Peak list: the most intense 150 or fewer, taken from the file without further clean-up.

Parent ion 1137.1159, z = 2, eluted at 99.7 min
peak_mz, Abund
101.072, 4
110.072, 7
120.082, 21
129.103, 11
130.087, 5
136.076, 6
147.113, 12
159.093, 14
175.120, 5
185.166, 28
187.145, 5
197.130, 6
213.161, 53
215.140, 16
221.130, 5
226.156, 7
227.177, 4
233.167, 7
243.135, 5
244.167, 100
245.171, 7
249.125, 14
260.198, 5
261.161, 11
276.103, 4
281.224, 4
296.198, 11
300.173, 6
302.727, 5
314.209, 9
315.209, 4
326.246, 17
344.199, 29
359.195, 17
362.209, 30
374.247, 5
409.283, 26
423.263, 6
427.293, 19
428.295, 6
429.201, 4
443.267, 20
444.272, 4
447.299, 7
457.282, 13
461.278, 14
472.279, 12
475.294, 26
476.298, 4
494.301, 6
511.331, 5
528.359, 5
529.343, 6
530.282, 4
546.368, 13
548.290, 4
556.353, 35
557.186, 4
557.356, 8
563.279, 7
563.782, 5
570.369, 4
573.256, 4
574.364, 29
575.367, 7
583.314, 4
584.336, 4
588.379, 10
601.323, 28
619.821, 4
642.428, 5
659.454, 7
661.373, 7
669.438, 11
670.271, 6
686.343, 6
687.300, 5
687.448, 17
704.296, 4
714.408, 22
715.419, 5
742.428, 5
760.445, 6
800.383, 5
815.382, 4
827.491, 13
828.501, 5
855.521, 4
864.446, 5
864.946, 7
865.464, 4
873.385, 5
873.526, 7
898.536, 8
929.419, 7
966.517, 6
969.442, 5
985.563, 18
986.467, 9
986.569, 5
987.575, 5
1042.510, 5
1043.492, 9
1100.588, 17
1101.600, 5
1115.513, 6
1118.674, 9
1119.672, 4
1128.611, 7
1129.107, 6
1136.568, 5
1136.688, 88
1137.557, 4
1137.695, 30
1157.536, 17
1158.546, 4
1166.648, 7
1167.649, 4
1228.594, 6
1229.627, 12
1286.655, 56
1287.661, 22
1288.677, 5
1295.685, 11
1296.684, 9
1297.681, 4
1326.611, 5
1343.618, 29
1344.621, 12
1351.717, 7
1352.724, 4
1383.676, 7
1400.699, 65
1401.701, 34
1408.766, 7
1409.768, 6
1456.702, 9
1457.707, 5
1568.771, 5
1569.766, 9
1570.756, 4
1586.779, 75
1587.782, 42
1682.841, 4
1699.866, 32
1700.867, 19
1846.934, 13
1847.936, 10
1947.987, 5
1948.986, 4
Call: LVLTFLWNGEDSALLELDPK (almost certain)
Modified residues: none
Error: +8.0 ppm
From protein: Mucin-5B (MUC5B, Q9HC84)
Taxon: Homo sapiens
Residues whose order the peaks leave open: L1-V2
Peak assignments:
y1: 147.113
y2: 244.167
y3: 359.195
y4: 472.279
y5: 601.323
y6: 714.408
y7: 827.491
y8: 898.536
y9: 985.563
y10: 1100.588
y11: 1229.627
y12: 1286.655
y13: 1400.699
y14: 1586.779
y15: 1699.866
y16: 1846.934
y17: 1947.987
b2: 213.161
b3: 326.246
b4: 427.293
b5: 574.364
b6: 687.448
b7: 873.526
b8: 987.575
y1-H2O: 129.103
y1-NH3: 130.087
y2-H2O: 226.156
y5-H2O: 583.314
y13-NH3: 1383.676
y14-H2O: 1568.771
y14-NH3: 1569.766
y15-NH3: 1682.841
b4-H2O: 409.283
b5-H2O: 556.353
b6-H2O: 669.438
b7-H2O: 855.521
a2: 185.166
a5: 546.368
a6: 659.454
internal LT-CO: 187.145
internal LT-H2O: 197.130
internal LT: 215.140
internal TF-CO: 221.130
internal LL: 227.177
internal FL-CO: 233.167
internal LE: 243.135
internal TF: 249.125
internal FL: 261.161
internal VLT-H2O: 296.198
internal LW: 300.173
internal VLT: 314.209
internal LTF-H2O: 344.199
internal LTF: 362.209
internal VLTF: 461.278
internal LTFL: 475.294
internal TFLW: 548.290
immonium F: 120.082
immonium W: 159.093
y2 isotope: 245.171
internal VLT isotope: 315.209
b4 isotope: 428.295
internal LTFL isotope: 476.298
b5-H2O isotope: 557.356
b5 isotope: 575.367
y7 isotope: 828.501
y9 isotope: 986.569
y10 isotope: 1101.600
y12 isotope: 1287.661
y13 isotope: 1401.701
y14-NH3 isotope: 1570.756
y14 isotope: 1587.782
y15 isotope: 1700.867
y16 isotope: 1847.936
y17 isotope: 1948.986

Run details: The sample was sourced from Homo sapiens. Sample details: material: saliva; clinical group: healthy. The digest was prepared with trypsin. Fragmentation: HCD.